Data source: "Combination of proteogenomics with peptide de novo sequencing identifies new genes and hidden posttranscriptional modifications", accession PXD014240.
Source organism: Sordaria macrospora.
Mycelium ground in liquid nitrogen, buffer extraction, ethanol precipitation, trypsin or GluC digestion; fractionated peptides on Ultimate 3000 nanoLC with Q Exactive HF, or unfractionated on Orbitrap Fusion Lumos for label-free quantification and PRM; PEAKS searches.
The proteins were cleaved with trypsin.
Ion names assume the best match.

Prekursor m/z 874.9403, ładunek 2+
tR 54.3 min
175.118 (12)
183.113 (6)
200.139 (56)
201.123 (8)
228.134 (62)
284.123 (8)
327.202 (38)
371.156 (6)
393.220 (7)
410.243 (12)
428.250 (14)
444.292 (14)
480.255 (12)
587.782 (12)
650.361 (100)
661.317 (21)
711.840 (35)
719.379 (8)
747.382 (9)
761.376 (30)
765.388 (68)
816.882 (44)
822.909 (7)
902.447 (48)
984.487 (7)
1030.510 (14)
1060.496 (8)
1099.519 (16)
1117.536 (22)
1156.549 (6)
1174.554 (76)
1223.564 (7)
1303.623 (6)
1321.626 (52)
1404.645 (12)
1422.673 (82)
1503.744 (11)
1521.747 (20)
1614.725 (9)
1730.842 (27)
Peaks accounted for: 650.361 y6 | 1422.673 y13 | 1174.554 y11 | 765.388 y7 | 228.134 b2 | 200.139 a2 | 1321.626 y12 | 902.447 y8 | 327.202 b3 | 711.840 y13++ | 761.376 y14++ | 1117.536 y10 | 661.317 y12++ | 1521.747 y14 | 1099.519 b10 | 428.250 b4 | 1030.510 y9 | 480.255 y4 | 175.118 y1 | 410.243 b4-H2O | 587.782 y11++ | 1503.744 y14-H2O | 747.382 y7-H2O | 201.123 int. VT | 984.487 b9 | 393.220 y3 | 1303.623 y12-H2O | 183.113 int. VT-H2O
Candidate peptides:
- NLVTFGSQHN(deam)GISAFR, probability 99%
Modifications: deamidation on N10; Formula: C77H117N23O24; Monoisotopic mass: 1747.8642 Da; Matched intensity: 85%; Bond coverage: 12 of 15; Residues the ladder does not order: N1-L2, G11-I12, A14-F15